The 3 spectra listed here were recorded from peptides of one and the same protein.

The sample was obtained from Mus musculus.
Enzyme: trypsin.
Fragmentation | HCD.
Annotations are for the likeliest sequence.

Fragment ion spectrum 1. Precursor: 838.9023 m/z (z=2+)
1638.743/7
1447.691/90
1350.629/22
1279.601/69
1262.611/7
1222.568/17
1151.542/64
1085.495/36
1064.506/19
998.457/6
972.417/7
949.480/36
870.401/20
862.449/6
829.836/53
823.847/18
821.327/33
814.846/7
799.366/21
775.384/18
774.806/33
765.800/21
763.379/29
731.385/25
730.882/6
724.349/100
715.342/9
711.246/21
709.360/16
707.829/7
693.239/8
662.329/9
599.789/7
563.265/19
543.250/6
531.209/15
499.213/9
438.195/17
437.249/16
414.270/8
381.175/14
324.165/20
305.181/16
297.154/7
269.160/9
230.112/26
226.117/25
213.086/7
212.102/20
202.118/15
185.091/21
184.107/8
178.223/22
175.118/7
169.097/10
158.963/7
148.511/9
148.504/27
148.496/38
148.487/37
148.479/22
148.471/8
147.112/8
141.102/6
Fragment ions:
| m/z | ion |
|---|---|
| 147.11 | y1 +K |
| 305.18 | y3 +SA |
| 563.27 | y5 +EE |
| 662.33 | y6 +V |
| 763.38 | y7 +T |
| 862.45 | y8 +V |
| 949.48 | y9 +S |
| 1064.51 | y10 +D |
| 1151.54 | y11 +S |
| 1222.57 | y12 +A |
| 1279.60 | y13 +G |
| 1350.63 | y14 +A |
| 1447.69 | y15 +P |
| 724.35 | y15²⁺ |
| 230.11 | b2 +QT |
| 715.34 | y15-H2O²⁺ |
| 212.10 | b2-H2O |
| 213.09 | b2-NH3 |
| 381.18 | b4-NH3 |
| 438.20 | b5-NH3 |
| 202.12 | a2 |
| 141.10 | int PA-CO |
| 169.10 | int PA |
| 226.12 | int PAG |
| 297.15 | int PAGA |
| 499.21 | int PAGASD |
Candidates, best first: {"QTPAGASDSVTVEESAK": "99%"}

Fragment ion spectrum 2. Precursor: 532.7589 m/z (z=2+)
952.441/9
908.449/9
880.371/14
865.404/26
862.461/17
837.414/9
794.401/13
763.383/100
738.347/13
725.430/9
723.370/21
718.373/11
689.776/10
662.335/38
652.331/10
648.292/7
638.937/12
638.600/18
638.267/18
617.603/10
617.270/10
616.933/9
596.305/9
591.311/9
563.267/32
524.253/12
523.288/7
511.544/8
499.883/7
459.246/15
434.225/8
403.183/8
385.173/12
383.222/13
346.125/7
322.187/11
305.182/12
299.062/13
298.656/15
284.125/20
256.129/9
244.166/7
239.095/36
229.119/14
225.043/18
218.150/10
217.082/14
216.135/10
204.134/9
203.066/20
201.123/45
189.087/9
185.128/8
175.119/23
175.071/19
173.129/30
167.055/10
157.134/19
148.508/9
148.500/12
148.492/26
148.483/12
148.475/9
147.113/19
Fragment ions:
| m/z | ion |
|---|---|
| 147.11 | y1 +K |
| 218.15 | y2 +A |
| 305.18 | y3 +S |
| 434.23 | y4 +E |
| 563.27 | y5 +E |
| 662.34 | y6 +V |
| 763.38 | y7 +T |
| 203.07 | b2 +DS |
| 403.18 | b4 +VT |
| 201.12 | y2-NH3 |
| 284.13 | b3-H2O |
| 385.17 | b4-H2O |
| 175.07 | a2 |
| 346.13 | int EES |
Candidates, best first: {"DSVTVEESAK": "99%"}

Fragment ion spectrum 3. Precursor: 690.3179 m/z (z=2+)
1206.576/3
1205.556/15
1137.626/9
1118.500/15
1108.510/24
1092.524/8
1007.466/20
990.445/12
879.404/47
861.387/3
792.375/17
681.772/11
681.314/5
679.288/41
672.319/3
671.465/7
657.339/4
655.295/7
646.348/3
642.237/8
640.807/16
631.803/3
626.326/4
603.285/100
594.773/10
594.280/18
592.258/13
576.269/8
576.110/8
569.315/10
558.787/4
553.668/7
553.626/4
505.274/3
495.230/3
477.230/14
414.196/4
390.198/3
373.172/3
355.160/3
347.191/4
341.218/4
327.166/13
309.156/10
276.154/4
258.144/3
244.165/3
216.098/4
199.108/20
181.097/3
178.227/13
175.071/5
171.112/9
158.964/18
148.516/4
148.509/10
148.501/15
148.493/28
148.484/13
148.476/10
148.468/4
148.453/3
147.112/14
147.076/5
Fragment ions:
| m/z | ion |
|---|---|
| 147.11 | y1 +K |
| 276.15 | y2 +E |
| 390.20 | y3 +N |
| 477.23 | y4 +S |
| 592.26 | y5 +N(deam) |
| 679.29 | y6 +S |
| 792.38 | y7 +L |
| 879.40 | y8 +S |
| 1007.47 | y9 +Q |
| 1108.51 | y10 +T |
| 1205.56 | y11 +P |
| 603.29 | y11²⁺ |
| 175.07 | b2 +SS |
| 373.17 | b4 +PT |
| 990.45 | b10 |
| 258.14 | y2-H2O |
| 861.39 | y8-H2O |
| 495.23 | y9-H2O²⁺ |
| 594.28 | y11-H2O²⁺ |
| 594.77 | y11-NH3²⁺ |
| 355.16 | b4-H2O |
| 147.08 | a2 |
| 681.31 | parent-H2O²⁺ |
| 171.11 | int PT-CO |
| 181.10 | int PT-H2O |
| 199.11 | int PT |
| 216.10 | int QS |
| 309.16 | int PTQ-H2O |
| 327.17 | int PTQ |
| 414.20 | int SPTQ |
Candidates, best first: {"SSPTQSLSN(deam)SNEK": "95%"}

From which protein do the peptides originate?
Proliferation marker protein Ki-67 (Mki67, E9PVX6).